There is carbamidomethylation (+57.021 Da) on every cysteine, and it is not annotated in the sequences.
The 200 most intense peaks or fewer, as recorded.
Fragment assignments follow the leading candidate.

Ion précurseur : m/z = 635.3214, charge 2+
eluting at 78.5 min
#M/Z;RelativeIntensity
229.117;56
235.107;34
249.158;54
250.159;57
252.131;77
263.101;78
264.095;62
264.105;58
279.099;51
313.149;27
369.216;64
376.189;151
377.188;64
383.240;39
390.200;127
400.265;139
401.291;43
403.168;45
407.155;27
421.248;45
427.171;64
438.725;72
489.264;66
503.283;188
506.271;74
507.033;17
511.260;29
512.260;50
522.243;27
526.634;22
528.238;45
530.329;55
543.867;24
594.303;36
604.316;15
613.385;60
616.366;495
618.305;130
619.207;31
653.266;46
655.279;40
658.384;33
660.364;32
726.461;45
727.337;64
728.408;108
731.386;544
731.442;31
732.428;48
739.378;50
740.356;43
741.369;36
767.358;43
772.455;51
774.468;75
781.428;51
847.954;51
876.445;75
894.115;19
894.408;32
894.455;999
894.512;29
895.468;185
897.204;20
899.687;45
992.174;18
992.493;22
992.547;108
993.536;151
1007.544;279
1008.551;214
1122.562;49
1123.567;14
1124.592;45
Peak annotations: 376.189 b3, 438.725 b7-H2O 2+, 876.445 b7-H2O, 894.455 b7, 1122.562 y9-H2O, 1123.567 y9-H2O isotope
Call: EFVFGKWNDK (50%)
Precursor neutral mass: 1268.628 Da

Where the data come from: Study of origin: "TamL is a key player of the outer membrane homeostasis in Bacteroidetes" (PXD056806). Material from Flavobacterium johnsoniae was analysed. Experimental condition: medium: CYE medium. Enzyme: trypsin. Spectra from timsTOF Pro.